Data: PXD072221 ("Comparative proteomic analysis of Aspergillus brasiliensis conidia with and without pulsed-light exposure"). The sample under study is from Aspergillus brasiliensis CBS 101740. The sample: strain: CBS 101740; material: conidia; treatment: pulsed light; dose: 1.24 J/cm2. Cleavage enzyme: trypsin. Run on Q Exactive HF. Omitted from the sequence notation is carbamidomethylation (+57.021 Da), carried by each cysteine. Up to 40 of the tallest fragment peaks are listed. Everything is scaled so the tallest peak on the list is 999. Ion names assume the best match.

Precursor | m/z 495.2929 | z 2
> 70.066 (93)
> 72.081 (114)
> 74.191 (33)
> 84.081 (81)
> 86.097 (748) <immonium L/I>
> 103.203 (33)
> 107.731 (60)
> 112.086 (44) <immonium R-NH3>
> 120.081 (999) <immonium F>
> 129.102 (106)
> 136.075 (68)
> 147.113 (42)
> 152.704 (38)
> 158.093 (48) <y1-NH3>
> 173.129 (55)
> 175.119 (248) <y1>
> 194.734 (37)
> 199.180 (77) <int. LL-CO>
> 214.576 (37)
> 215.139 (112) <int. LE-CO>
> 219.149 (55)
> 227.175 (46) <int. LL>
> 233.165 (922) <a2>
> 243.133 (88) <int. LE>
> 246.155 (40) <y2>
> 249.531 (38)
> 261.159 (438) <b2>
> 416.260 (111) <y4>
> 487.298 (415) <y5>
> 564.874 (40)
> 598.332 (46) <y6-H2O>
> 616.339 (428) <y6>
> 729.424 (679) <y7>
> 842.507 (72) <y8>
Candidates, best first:
- FLLEAGLAR: very strong, 99%
Molecular formula: C46H76N12O12 | Intensity explained: 86% | Cleavages seen: 7 of 8 | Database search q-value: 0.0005 | Protein's organism: Aspergillus brasiliensis | Observed mass: 988.571 Da